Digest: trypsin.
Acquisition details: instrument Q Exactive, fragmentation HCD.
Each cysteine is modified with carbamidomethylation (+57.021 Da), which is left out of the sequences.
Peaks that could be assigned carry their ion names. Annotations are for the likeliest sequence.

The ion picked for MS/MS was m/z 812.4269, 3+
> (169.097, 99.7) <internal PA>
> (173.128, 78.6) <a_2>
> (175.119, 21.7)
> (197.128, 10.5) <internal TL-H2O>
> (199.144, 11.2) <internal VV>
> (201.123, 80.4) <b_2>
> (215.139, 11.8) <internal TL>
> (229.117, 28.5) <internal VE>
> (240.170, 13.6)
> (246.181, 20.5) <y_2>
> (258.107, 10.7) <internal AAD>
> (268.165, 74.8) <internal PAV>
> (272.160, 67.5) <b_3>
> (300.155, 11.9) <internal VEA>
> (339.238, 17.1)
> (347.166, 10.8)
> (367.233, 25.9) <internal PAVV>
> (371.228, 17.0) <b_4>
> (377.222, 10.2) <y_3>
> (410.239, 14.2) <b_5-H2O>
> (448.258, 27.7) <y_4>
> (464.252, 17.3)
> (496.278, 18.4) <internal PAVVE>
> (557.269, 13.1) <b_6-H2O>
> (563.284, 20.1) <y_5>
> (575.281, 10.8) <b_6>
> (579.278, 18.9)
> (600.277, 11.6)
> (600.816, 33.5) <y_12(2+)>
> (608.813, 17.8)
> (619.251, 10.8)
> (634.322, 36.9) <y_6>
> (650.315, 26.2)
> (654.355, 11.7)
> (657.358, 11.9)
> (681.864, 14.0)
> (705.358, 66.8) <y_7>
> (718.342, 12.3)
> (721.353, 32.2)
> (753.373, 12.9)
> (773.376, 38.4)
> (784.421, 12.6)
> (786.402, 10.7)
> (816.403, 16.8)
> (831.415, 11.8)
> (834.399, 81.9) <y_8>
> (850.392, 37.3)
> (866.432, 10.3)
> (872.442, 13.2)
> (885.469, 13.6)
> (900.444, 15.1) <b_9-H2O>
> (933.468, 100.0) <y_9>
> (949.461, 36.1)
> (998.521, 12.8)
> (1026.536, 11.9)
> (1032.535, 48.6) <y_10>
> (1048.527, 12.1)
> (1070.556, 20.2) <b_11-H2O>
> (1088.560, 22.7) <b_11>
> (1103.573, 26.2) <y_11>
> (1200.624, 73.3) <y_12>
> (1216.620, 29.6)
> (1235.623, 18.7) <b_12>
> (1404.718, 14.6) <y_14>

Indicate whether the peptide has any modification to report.
Yes. To be listed: oxidation on M6.

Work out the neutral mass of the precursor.
2434.259 Da, calculated as (m/z − 1.00728) × 3.

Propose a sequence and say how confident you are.
SIAVGM(ox)IETLGFPAVVEAADAMVK, near certain

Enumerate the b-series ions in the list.
b2, b3, b4, b6, b11 and b12.

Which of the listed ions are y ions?
y2, y3, y4, y5, y6, y7, y8, y9, y10, y11, y12 and y14.

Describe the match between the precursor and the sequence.
From the calculated m/z, 812.4235, an error of +4.1 ppm follows.